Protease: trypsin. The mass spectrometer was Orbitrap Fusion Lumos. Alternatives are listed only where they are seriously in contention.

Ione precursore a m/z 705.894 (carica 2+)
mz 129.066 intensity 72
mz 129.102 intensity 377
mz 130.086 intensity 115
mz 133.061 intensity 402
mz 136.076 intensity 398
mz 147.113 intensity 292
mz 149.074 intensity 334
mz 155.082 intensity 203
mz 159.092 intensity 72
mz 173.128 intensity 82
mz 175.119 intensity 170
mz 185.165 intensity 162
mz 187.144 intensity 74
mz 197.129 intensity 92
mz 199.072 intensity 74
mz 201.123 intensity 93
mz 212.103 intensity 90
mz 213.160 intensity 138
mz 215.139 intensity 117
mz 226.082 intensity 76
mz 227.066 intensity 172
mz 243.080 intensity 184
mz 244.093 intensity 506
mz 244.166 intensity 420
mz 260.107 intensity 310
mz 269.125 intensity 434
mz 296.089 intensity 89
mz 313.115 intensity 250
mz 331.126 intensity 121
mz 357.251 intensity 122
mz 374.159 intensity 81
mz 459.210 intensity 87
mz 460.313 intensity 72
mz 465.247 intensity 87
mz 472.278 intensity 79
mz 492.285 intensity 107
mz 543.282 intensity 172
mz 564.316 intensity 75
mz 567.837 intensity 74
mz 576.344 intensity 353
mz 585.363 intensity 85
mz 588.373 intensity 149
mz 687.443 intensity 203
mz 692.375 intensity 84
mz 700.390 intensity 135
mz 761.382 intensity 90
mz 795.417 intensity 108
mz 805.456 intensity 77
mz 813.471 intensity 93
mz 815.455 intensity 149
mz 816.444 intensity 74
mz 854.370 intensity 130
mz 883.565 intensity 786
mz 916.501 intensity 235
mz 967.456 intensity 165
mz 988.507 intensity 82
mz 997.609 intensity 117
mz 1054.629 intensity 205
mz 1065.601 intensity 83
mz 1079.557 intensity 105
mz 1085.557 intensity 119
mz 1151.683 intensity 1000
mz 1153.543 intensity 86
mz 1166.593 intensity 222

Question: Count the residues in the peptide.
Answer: Residues: 13.

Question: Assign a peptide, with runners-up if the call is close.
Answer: {"MQPGNPVVQLSLK": "firm"}

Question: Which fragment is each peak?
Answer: y1 147.113 | y4 460.313 | y5 588.373 | y6 687.443 | y8 883.565 | y9 997.609 | y10 1054.629 | y11 1151.683 | y11++ 576.344 | b2 260.107 | y1-H2O 129.102 | y1-NH3 130.086 | y11-NH3++ 567.837 | b2-NH3 243.080 | int PGN 269.125 | int PGNPV 465.247 | int PGNPVV 564.316

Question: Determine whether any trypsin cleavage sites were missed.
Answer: None present.

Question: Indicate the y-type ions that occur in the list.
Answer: y1, y4, y5, y6, y8, y9, y10 and y11.

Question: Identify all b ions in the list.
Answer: b2.